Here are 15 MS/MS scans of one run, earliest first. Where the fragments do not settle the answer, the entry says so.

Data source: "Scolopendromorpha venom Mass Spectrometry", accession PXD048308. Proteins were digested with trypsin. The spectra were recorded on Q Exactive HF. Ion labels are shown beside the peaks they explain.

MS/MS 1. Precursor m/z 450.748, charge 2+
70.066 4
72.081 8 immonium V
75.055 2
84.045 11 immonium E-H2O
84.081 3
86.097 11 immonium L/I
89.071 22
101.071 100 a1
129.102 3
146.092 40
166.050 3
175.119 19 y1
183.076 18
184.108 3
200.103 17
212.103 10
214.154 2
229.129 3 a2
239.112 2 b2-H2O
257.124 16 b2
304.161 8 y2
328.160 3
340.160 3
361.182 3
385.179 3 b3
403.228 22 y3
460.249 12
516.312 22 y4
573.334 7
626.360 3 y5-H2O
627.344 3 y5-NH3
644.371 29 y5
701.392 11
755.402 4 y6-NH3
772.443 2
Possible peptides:
1. (cam)-AQQIVER | 0.75

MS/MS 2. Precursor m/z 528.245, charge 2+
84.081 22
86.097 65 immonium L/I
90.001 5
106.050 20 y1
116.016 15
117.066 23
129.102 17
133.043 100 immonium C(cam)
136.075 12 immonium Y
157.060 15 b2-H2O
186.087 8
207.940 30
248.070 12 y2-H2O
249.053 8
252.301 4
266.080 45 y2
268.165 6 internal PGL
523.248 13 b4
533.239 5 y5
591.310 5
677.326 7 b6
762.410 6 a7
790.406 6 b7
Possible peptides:
1. SSK(cam)YPGLC(cam)S | 0.35
2. (cam)-SSKYPGLC(cam)S | 0.35
Localization is not certain.

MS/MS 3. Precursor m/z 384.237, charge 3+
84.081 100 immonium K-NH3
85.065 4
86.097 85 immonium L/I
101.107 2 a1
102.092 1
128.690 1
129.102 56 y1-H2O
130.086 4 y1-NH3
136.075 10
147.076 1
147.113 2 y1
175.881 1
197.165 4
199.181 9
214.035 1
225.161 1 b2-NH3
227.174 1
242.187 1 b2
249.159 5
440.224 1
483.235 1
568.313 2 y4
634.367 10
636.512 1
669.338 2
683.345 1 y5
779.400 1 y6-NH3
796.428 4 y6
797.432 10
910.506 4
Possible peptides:
1. KLILDLH(cam)NK | 0.70

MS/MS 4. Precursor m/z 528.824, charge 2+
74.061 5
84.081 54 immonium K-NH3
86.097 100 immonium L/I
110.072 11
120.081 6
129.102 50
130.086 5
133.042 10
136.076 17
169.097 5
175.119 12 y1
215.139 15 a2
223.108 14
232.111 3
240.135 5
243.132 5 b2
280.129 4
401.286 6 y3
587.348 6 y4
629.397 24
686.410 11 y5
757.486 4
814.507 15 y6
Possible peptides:
1. IEKVE(cam)ILR | 0.55
2. IEK(cam)VEILR | 0.15
Localization is not certain.

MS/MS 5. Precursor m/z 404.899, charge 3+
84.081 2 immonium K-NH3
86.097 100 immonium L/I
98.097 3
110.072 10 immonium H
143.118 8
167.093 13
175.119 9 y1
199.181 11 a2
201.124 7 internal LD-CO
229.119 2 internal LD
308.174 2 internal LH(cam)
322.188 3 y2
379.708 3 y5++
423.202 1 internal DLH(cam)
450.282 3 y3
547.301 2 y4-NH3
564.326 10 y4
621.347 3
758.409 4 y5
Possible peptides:
1. LLDLH(cam)NKFR | 0.35
2. ILDIH(cam)NKFR | 0.35
The sequence fits with Ile and with Leu.

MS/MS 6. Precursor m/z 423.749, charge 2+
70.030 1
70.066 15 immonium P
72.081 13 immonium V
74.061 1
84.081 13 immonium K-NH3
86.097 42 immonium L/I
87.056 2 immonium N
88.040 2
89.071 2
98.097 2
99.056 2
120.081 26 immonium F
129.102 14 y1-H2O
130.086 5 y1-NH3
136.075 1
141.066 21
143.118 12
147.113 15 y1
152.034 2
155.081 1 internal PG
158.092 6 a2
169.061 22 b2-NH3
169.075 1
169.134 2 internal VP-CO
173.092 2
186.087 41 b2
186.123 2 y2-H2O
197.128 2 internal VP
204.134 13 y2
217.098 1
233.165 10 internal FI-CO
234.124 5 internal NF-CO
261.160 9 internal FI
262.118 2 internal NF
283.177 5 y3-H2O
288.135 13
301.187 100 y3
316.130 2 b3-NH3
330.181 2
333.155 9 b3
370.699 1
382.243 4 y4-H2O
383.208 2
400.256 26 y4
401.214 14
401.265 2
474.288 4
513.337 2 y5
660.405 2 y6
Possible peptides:
1. ANFIVPGK with an M+1 precursor | 0.99

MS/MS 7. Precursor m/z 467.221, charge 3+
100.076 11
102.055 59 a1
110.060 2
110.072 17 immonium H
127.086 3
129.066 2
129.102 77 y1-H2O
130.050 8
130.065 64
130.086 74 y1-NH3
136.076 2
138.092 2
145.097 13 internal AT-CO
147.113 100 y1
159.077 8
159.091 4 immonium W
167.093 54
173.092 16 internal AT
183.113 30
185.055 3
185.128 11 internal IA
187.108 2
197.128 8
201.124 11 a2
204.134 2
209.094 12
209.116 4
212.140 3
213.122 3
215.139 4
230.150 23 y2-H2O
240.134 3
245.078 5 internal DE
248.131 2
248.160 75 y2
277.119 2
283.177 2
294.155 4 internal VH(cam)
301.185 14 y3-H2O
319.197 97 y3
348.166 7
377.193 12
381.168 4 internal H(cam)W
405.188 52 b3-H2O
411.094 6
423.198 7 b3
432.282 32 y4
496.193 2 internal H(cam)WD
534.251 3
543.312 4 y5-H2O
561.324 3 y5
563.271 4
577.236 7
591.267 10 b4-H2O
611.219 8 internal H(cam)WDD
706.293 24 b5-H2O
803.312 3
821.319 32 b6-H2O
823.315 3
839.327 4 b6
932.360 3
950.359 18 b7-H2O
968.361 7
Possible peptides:
1. EVH(cam)WDDEIATK | 0.45
2. (cam)-EVHWDDEIATK | 0.25
Localization is not certain.

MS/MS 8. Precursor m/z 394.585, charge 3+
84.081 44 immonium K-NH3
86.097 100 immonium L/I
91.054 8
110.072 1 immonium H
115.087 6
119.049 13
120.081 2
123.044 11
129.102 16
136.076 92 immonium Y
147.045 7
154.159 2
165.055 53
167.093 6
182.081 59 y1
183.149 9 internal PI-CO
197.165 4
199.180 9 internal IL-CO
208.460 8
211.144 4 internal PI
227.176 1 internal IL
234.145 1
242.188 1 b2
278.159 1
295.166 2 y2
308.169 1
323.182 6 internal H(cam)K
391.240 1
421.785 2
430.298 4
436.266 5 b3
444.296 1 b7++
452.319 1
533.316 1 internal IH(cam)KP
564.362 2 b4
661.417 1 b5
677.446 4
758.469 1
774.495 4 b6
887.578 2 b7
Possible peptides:
1. KIH(cam)KPILLY | 0.75

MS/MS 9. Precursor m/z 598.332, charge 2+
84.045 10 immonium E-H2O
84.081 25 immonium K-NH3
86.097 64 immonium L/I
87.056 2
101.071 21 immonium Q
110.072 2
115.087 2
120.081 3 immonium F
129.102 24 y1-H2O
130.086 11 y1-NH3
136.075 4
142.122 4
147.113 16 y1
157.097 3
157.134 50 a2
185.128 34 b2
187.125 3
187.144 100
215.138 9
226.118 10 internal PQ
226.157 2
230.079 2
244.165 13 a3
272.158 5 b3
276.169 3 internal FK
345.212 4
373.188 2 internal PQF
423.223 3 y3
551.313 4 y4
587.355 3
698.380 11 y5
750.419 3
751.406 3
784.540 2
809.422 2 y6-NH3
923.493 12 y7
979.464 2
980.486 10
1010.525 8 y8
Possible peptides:
1. ALSPQFKFEK with an M+1 precursor | 0.99

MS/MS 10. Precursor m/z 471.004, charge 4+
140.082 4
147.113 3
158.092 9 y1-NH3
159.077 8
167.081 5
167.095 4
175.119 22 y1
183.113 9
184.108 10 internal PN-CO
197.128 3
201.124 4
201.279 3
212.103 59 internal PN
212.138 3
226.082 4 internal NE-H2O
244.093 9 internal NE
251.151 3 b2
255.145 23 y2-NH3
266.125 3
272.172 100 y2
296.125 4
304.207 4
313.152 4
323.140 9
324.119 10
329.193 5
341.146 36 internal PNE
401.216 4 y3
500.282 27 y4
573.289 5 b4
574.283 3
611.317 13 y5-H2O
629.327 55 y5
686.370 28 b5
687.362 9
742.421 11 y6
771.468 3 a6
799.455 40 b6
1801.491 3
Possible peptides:
1. LHH(cam)QLIPNEIEVEPR | 0.55
2. (cam)-LHHQLIPNEIEVEPR | 0.10
3. LH(cam)HQLIPNEIEVEPR | 0.05
Localization is not certain.

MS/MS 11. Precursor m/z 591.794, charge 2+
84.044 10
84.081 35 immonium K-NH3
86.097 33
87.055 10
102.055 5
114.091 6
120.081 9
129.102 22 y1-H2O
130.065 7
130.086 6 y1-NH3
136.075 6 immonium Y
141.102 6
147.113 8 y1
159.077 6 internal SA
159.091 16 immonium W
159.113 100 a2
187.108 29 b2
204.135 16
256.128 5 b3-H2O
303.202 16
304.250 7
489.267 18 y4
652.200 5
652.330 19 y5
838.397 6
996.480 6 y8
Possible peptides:
1. SVSAWYGE(cam)VK | 0.45

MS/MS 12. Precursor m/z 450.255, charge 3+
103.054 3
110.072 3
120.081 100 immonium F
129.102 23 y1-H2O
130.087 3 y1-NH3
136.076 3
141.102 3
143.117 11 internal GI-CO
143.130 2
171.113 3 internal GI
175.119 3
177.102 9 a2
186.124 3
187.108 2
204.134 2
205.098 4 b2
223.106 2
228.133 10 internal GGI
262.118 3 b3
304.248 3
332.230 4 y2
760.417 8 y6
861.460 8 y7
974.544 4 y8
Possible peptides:
1. FGGILTAEDLK(cam)K | 0.40
2. FGGILTAEDLKK(cam) | 0.25
Localization is not certain.

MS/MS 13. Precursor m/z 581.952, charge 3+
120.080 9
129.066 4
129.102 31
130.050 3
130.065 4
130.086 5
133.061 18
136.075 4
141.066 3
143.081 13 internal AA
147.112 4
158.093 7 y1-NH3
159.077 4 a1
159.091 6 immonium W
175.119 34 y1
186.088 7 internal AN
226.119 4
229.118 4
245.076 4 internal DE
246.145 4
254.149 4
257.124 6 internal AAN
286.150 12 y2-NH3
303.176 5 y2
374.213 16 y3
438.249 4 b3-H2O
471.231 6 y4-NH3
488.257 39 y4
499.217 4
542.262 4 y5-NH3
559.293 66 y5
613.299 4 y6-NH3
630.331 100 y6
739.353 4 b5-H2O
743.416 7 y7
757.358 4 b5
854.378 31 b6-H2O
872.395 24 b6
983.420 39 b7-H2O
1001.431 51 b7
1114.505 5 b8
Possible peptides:
1. (cam)-ELRWDDEIAANAQR | 0.60
2. E(cam)LRWDDEIAANAQR | 0.10
Localization is not certain.

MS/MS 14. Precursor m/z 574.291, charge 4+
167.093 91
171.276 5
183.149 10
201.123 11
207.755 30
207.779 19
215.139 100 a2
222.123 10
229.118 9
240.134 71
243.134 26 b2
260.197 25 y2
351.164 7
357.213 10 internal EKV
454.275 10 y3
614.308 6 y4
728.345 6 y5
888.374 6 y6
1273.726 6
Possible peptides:
1. IEKVEILRDFYC(cam)NC(cam)H(cam)IK | 0.40

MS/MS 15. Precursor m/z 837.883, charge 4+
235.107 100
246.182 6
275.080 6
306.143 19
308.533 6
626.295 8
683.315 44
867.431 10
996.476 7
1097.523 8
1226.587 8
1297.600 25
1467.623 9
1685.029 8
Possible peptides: unidentified